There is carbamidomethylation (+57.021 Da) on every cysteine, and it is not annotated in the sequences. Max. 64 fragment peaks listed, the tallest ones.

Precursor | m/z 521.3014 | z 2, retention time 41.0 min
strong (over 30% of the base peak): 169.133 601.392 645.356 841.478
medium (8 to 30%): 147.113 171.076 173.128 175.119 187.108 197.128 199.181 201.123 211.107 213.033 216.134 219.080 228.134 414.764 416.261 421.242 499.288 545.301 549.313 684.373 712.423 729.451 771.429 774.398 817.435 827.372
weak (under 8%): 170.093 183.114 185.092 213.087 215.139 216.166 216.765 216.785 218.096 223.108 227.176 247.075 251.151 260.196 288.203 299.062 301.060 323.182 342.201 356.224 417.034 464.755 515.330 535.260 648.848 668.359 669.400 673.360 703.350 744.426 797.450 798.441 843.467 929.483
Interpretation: ISPVPNSLSK
Confidence: very strong, 99%
Chemical formula: C46H80N12O15 | Mass error: +1.6 ppm | Intensity explained: 31% | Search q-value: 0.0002 | Species: Bos taurus | Neutral mass: 1040.588 Da | Residues whose order the peaks leave open: P5-S9
Fragment matches:
147.113	y1
173.128	a2
183.114	b2-H2O
201.123	b2
216.134	y2-H2O
323.182	y6++
421.242	y8++
464.755	y9++
645.356	y6
744.426	y7
841.478	y8

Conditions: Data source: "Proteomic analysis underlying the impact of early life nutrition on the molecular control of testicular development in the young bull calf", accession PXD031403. The sample derives from Bos taurus. Sample details: material: testes parenchyma. Proteolytic enzyme: trypsin. Data were collected with HCD fragmentation on Q Exactive.